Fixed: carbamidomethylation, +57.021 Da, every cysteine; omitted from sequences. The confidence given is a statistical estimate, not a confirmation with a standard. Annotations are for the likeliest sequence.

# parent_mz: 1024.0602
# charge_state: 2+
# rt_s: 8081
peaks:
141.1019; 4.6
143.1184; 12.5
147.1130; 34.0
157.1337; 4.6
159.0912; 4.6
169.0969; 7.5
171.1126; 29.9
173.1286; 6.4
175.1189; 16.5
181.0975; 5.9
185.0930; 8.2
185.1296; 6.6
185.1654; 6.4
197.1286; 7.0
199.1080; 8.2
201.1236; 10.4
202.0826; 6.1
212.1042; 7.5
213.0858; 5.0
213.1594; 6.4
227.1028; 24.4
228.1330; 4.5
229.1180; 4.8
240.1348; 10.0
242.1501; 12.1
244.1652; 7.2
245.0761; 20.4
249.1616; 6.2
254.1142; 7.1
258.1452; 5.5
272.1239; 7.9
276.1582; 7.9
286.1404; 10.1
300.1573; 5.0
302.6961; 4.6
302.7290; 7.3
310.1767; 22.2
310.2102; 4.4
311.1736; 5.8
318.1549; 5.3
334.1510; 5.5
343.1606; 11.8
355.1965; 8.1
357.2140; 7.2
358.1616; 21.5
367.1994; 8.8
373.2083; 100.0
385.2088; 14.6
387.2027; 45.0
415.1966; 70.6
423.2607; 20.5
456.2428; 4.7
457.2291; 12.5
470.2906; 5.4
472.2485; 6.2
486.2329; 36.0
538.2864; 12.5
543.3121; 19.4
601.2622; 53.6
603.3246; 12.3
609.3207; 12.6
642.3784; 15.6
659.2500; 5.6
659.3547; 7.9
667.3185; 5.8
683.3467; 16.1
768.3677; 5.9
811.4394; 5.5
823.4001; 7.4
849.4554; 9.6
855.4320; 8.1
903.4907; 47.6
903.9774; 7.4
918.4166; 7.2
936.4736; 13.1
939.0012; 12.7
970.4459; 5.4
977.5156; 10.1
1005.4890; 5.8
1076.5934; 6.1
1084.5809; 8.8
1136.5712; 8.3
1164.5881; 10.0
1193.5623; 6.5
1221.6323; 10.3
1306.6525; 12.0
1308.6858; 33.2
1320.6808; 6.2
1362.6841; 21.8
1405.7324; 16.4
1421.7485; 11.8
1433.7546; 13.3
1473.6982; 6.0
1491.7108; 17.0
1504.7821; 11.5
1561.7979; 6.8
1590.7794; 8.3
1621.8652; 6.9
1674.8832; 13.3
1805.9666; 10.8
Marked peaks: 147.1130 -> y1, 276.1582 -> y2, 373.2083 -> y3, 543.3121 -> y5, 642.3784 -> y6, 1084.5809 -> y10, 1221.6323 -> y11, 1308.6858 -> y12, 1421.7485 -> y13, 1621.8652 -> y15, 811.4394 -> y15^2+, 1805.9666 -> y17, 903.4907 -> y17^2+, 939.0012 -> y18^2+, 171.1126 -> b2, 242.1501 -> b3, 1193.5623 -> b12, 1306.6525 -> b13, 1405.7324 -> b14, 1504.7821 -> b15, 1561.7979 -> b16, 1674.8832 -> b17, 258.1452 -> y2-18, 355.1965 -> y3-18, 143.1184 -> a2, 254.1142 -> internal-PSS-18, 272.1239 -> internal-PSS, 343.1606 -> internal-APSS, 385.2088 -> internal-PSSL
Candidates:
- AVAPSSLISHDDLVVGLPEK (confidence 99%)
Modifications: none
Mass error: +3.0 ppm
Matched intensity: 38%
Bond coverage: 15 of 19
Precursor neutral mass: 2046.106 Da
Order taken from the database: A1-V2, P4-S5, S6-L7

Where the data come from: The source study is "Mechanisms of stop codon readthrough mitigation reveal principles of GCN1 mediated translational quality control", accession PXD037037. Species listed for the study: Caenorhabditis elegans and Homo sapiens. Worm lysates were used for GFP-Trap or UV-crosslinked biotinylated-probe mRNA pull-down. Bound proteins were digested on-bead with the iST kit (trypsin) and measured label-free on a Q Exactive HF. Digestion: trypsin. The spectra come from Q Exactive HF, and fragmentation was by HCD.